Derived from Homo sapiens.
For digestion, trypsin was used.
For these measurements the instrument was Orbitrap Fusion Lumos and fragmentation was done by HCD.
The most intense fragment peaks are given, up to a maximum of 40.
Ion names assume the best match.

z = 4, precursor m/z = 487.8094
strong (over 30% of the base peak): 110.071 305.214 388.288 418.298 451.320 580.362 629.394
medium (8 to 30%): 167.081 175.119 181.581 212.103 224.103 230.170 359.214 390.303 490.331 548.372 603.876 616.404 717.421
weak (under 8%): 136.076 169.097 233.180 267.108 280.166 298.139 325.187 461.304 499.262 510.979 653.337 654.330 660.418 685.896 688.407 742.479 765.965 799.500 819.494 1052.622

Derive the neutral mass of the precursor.
1947.208 Da, obtained as 4 × (m/z − 1.00728).

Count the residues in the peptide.
9 residues.

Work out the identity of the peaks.
451.320 y1 +K[TMTpro] | 580.362 y2 +E | 717.421 y3 +H | 359.214 y3^2+ | 603.876 y5^2+ +GK[TMTpro] | 660.418 y6^2+ +L | 765.965 y8^2+ +PN | 510.979 y8^3+ | 418.298 b1 +[TMTpro]-L | 629.394 b3 +PN | 742.479 b4 +L | 799.500 b5 +G | 616.404 b6^2+ +K[TMTpro] | 390.303 a1 | 212.103 internal-PN | 267.108 internal-HE | 325.187 internal-PNL | 490.331 internal-GK[TMTpro] | 110.071 imm H | 305.214 intact tag

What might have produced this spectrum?
[TMTpro]-LPNLGK[TMTpro]HEK[TMTpro]
Posterior probability: 0.99

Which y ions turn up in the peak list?
y1, y2, y3, y5, y6 and y8.

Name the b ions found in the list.
b1, b3, b4, b5 and b6.